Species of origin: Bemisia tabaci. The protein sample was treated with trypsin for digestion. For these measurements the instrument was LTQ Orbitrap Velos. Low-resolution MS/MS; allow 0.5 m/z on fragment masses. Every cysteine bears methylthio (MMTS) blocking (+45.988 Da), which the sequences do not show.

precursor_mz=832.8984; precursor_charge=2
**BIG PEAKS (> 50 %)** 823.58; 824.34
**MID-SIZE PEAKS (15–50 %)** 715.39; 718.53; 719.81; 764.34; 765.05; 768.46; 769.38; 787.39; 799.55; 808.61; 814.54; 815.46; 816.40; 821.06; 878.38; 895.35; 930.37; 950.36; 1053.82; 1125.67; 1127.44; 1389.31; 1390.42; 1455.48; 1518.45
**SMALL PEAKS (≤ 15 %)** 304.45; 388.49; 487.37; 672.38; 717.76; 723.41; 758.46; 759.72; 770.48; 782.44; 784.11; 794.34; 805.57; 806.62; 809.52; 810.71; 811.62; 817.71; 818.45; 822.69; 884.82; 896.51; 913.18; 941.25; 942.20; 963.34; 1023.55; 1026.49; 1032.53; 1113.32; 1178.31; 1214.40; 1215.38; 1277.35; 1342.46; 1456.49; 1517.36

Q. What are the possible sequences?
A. DIEEDLYDGQVLQK
Reliability: 0.90

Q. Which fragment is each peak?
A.
823.58  parent-H2O 2+
950.36  y8
787.39  y7
769.38  y7-H2O
878.38  b7
1390.42  b12
1518.45  b13
715.39  b6
1178.31  b10 or y10
672.38  y6
1277.35  b11
770.48  y7-H2O isotope
487.37  y4
1032.53  b9-H2O

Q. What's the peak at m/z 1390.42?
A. At m/z 1390.42: b12, corresponding to the first 12 residues (DIEEDLYDGQVL), charge 1+.

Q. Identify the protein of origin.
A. Calponin-homology (CH) domain-containing protein (BEMITA_LOCUS4301, A0A9P0EZ00), residues 111 to 124.

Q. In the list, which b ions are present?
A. b6, b7, b11, b12 and b13.